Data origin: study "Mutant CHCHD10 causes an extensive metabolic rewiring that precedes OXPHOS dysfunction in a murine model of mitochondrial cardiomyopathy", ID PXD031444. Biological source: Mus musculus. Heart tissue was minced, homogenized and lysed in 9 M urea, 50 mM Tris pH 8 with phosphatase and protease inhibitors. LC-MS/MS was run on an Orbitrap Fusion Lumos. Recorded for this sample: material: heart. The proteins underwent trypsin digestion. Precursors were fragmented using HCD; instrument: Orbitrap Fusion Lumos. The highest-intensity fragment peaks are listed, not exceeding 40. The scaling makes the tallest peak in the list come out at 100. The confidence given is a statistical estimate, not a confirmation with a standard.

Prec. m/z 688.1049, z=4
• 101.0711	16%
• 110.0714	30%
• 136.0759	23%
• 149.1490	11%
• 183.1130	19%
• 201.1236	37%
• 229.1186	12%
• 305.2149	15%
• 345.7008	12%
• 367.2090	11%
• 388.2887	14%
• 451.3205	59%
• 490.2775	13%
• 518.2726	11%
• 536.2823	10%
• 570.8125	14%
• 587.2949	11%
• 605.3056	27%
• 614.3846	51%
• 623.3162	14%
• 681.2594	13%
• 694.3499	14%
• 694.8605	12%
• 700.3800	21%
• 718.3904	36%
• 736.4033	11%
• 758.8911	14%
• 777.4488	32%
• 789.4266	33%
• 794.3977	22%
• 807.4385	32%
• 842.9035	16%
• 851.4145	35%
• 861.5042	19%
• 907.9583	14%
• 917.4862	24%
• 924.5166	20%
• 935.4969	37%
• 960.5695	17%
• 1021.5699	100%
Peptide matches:
1. EVLGHSIAQLNAENDHPFYYK(+304.21) [very high, 99%]
Modified residues: a TMTpro tag on K21 | Calculated mass: 2748.3832 Da | Mass error: +2.6 ppm | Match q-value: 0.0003 | Species: Mus musculus | Measured neutral mass: 2748.390 Da
Peak assignments: 451.3205 y_1+ +K(+304.21), 614.3846 y_2+ +Y, 777.4488 y_3+ +Y, 924.5166 y_4+ +F, 1021.5699 y_5+ +P, 694.3499 y_8++ +NDH, 794.3977 y_10++ +AE, 851.4145 y_11++ +N, 907.9583 y_12++ +L, 229.1186 b_2+ +EV, 536.2823 b_5+ +LGH, 623.3162 b_6+ +S, 736.4033 b_7+ +I, 807.4385 b_8+ +A, 935.4969 b_9+ +Q, 842.9035 y_11-NH3++, 518.2726 b_5-H2O+, 605.3056 b_6-H2O+, 718.3904 b_7-H2O+, 789.4266 b_8-H2O+, 917.4862 b_9-H2O+, 201.1236 a_2+, 101.0711 imm Q, 110.0714 imm H, 136.0759 imm Y, 305.2149 cleaved tag